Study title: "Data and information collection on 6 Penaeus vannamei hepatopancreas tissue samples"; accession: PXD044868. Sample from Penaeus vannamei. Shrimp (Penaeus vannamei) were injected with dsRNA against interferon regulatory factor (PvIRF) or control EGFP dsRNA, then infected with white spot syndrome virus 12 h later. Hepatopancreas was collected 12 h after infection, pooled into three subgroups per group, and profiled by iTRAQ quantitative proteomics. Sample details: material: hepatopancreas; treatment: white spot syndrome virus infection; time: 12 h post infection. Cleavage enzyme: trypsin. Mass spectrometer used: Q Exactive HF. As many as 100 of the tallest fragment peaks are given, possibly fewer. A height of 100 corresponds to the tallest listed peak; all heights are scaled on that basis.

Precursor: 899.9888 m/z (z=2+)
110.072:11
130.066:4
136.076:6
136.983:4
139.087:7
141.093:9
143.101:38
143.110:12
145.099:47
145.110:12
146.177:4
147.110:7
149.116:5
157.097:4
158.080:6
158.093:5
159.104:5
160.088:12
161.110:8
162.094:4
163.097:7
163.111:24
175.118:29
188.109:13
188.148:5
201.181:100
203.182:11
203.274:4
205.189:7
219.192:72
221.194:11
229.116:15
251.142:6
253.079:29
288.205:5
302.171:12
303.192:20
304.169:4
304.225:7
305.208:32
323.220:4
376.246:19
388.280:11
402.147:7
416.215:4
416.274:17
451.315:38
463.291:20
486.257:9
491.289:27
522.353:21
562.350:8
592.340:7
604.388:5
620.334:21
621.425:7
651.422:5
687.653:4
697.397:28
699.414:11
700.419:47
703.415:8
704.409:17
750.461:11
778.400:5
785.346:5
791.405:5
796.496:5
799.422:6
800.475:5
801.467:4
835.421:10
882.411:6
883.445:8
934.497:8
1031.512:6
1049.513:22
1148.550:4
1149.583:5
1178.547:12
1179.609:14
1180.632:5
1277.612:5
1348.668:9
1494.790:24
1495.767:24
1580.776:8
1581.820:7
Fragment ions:
mz,ion
451.315,y_1 +K[+304.2054]
522.353,y_2 +A
621.425,y_3 +V
750.461,y_4 +E
491.289,b_1 +[+304.2054]-W
620.334,b_2 +E
778.400,b_4 +GT
835.421,b_5 +G
934.497,b_6 +V
1049.513,b_7 +D
1178.547,b_8 +E
1277.612,b_9 +V
1348.668,b_10 +A
604.388,y_3-17
1031.512,b_7-18
463.291,a_1
592.340,a_2
Possible sequences:
- [+304.2054]-WEGTGVDEVAK[+304.2054] | confident
Modified residues: an iTRAQ 8-plex tag on the N-terminus and an iTRAQ 8-plex tag on K11
Chemical formula: C66[13C]14H127N19[15N]2O25
Theoretical neutral mass: 1797.9722 Da
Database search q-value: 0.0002
Organism: Penaeus vannamei
Specificity: one end was not made by the enzyme
Order taken from the database: G3-T4